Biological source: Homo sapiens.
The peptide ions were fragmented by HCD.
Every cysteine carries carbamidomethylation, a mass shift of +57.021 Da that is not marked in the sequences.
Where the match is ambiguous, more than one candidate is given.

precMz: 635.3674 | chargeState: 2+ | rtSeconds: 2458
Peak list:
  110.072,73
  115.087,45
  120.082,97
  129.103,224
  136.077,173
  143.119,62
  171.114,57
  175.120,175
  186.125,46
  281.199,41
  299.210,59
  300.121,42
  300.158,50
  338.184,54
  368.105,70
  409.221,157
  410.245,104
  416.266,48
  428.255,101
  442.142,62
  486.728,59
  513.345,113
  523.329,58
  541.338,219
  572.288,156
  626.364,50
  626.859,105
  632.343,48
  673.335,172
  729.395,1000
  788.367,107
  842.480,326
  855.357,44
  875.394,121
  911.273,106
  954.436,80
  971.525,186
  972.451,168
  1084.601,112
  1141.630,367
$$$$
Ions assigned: int. GL-28 = 143.119, int. GL = 171.114, y(1) = 175.120, b(2) = 186.125, b(3)-18 = 281.199, b(3) = 299.210, int. GLE = 300.158, b(4)-18 = 410.245, y(3) = 416.266, b(4) = 428.255, a(5) = 513.345, b(5)-18 = 523.329, b(5) = 541.338, prec-18^2 = 626.364, prec-17^2 = 626.859, y(5) = 632.343, y(6) = 729.395, y(7) = 842.480, y(8) = 971.525, y(9) = 1084.601, y(10) = 1141.630
Call: KGLELPSEIQR (very strong)
Modifications: none | Precursor mass error: +9.0 ppm | Intensity explained: 62% | Backbone bonds with an ion: 8 of 10 | Protein: Protein FAM3B (FAM3B, P58499) | Residues: 194-204 | Protein's organism: Homo sapiens | Neutral mass: 1268.720 Da